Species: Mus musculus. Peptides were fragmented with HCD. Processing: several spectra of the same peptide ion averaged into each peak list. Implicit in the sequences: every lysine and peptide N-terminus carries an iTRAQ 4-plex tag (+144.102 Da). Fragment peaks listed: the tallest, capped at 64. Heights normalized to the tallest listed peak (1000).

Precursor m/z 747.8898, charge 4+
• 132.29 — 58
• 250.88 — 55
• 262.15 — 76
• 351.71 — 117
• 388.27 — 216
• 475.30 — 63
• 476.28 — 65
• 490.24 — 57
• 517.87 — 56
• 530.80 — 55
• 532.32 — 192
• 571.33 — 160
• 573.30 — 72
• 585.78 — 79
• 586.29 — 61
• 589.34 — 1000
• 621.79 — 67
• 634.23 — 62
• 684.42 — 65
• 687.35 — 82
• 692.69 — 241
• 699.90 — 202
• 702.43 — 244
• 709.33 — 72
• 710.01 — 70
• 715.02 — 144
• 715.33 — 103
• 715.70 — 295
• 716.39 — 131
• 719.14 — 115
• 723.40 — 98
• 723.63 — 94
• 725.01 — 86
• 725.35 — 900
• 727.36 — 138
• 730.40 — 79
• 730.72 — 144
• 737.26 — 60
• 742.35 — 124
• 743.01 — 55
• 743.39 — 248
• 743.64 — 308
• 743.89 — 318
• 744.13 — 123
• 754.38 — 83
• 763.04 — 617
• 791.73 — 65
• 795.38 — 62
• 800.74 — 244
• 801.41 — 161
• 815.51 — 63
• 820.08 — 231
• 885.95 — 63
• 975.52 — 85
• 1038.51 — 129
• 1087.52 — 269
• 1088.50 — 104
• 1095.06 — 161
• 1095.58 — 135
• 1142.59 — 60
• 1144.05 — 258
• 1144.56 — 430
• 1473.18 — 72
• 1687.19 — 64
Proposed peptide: SKES[+79.9663]LQEAGKSDANTDLIGGSPK
Probability: 40%
Lower-ranked matches: SKESLQEAGKS[+79.9663]DANTDLIGGSPK, 25%; S[+79.9663]KESLQEAGKSDANTDLIGGSPK, 15%; SKESLQEAGKSDANT[+79.9663]DLIGGSPK, 5%
These differ only in where the modification sits.
Matched peaks for the first candidate: [(388.27, "y2+"), (475.30, "y3+"), (532.32, "y4+"), (589.34, "y5+"), (702.43, "y6+"), (351.71, "y6++"), (815.51, "y7+"), (573.30, "y10++"), (1038.51, "y18++"), (692.69, "y18+++"), (1095.06, "y19++"), (730.40, "y19+++"), (585.78, "b7++"), (1087.52, "b16++"), (725.35, "b16+++"), (1144.05, "b17++"), (763.04, "b17+++"), (800.74, "b18+++"), (571.33, "y5-H2O+"), (684.42, "y6-H2O+"), (723.40, "precursor-H3PO4++++"), (743.39, "precursor-H2O++++"), (743.64, "precursor-NH3++++"), (586.29, "b7++ isotope"), (730.72, "y19+++ isotope"), (743.89, "precursor-NH3++++ isotope"), (744.13, "precursor-NH3++++ 2nd isotope"), (1095.58, "y19++ isotope"), (1144.56, "b17++ isotope")]